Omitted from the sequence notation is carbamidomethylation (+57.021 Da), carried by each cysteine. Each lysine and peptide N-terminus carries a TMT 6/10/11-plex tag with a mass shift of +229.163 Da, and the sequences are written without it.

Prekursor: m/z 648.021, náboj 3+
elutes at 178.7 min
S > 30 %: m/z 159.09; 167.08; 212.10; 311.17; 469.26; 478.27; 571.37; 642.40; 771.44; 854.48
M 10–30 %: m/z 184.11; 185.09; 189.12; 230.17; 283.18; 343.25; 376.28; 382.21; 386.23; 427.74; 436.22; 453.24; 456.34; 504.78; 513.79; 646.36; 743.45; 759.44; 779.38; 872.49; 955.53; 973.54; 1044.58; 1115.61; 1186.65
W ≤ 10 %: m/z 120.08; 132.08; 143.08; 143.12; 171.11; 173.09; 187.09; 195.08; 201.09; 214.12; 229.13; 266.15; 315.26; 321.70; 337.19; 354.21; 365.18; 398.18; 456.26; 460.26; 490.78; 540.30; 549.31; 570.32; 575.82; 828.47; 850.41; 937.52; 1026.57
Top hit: LIDAETTAAAWPNVAAV - 99%
PTMs: only the fixed ones; Chemical formula: C85[13C]4H141N20[15N]O27; Share of listed intensity explained: 67%; Backbone bonds with an ion: 12 of 16; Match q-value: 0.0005; Species: Homo sapiens; Peptide ends: one end was not made by the enzyme; Order not fixed by the main ion series: P12-A15, A16-V17
Assigned peaks:
b3 571.37
internal-PN 212.10
b4 642.40
b5 771.44
internal-PNV 311.17
imm(W) 159.09
b6-H2O 854.48
b1 343.25
b10 1186.65
y2 189.12
cleaved tag 230.17
internal-PNVA 382.21
b9 1115.61
b2 456.34
b6 872.49
b7-H2O 955.53
b8 1044.58
internal-PNVAA 453.24
a5 743.45
internal-PN-CO 184.11
b7 973.54
internal-WPN 398.18
a1 315.26
internal-AE 201.09
internal-AA 143.08
internal-TA 173.09
b8-H2O 1026.57
internal-NV 214.12
y2-H2O 171.11
y6 570.32

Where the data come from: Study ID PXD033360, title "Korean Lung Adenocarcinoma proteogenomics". This sample is of Homo sapiens origin. Sample details: material: lung tissue; clinical group: never-smoker lung adenocarcinoma without EGFR or ALK alteration; extract: tryptic peptides, high-pH reversed-phase fraction, global proteome; fraction: 20. For digestion, trypsin was used. Instrument: Q Exactive; fragmentation: HCD.